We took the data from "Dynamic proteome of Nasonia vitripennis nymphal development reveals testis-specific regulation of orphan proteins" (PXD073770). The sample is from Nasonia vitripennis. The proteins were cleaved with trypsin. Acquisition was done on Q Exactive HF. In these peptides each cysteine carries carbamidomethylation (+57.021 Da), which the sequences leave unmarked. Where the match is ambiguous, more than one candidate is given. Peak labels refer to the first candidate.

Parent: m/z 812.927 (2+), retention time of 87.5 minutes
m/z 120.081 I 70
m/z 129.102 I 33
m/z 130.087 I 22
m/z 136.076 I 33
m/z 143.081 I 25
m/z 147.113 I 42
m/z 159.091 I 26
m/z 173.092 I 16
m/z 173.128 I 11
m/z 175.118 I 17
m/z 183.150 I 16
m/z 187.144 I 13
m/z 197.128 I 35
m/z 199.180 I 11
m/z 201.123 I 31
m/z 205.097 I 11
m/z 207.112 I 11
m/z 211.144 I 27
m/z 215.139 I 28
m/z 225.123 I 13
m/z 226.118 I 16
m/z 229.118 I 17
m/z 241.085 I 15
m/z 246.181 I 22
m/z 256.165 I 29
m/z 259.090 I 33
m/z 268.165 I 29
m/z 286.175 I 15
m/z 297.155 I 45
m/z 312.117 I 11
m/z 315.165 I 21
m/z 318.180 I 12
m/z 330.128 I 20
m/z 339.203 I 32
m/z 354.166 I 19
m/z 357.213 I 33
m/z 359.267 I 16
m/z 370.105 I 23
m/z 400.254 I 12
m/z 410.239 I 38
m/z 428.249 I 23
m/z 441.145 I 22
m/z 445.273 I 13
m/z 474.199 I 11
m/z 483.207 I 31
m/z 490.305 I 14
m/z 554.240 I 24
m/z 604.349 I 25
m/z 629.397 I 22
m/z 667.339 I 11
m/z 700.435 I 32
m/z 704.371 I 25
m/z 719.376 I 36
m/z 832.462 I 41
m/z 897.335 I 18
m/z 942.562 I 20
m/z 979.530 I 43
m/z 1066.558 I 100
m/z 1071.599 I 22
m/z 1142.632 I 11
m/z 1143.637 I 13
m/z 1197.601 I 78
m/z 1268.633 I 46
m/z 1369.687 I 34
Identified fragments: 120.081 is imm. F, 129.102 is y1-H2O, 130.087 is y1-NH3, 143.081 is b2, 147.113 is y1, 173.092 is int(TA), 187.144 is int(LT-CO), 197.128 is int(LT-H2O), 201.123 is int(LD-CO), 215.139 is int(LT), 229.118 is int(LD), 246.181 is y2, 256.165 is b3, 268.165 is int(ALT-H2O), 286.175 is int(ALT), 339.203 is b4-H2O, 357.213 is b4, 359.267 is y3, 400.254 is a5, 410.239 is b5-H2O, 428.249 is b5, 474.199 is int(LDNM), 490.305 is y4, 604.349 is y5, 719.376 is y6, 832.462 is y7, 979.530 is y8, 1066.558 is y9, 1197.601 is y10, 1268.633 is y11, 1369.687 is y12
Candidates:
- AALTAMSFLDNMLVK, probability 99%
PTMs: none | Backbone bonds with an ion: 13 of 14 | Order not shown by the fragments: none